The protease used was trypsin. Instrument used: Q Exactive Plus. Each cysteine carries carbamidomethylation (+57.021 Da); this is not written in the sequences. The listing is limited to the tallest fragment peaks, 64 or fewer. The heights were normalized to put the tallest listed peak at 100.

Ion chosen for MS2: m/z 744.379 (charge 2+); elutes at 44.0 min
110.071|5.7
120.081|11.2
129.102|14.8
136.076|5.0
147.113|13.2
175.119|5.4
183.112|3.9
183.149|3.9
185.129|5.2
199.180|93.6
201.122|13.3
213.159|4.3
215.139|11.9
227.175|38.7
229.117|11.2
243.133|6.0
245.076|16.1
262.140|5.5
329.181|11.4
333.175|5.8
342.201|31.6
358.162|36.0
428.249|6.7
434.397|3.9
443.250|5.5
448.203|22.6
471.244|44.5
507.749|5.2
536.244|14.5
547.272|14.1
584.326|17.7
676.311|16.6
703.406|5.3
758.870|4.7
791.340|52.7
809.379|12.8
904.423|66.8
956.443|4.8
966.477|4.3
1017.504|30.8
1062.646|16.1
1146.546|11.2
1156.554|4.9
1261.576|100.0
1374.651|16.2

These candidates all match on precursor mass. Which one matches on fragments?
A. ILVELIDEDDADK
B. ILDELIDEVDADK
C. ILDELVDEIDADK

Candidate B: ILDELIDEVDADK.

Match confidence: 0.99
Ions assigned: [(129.102, "y1-H2O"), (147.113, "y1"), (199.180, "a2"), (201.122, "internal LD-CO"), (215.139, "internal EL-CO"), (227.175, "b2"), (229.117, "internal LD"), (243.133, "internal EL"), (245.076, "internal DE"), (262.140, "y2"), (333.175, "y3"), (342.201, "b3"), (358.162, "internal LDE"), (443.250, "a4"), (448.203, "y4"), (471.244, "b4"), (547.272, "y5"), (584.326, "b5"), (676.311, "y6"), (791.340, "y7"), (904.423, "y8"), (1017.504, "y9"), (1146.546, "y10"), (1261.576, "y11"), (1374.651, "y12")]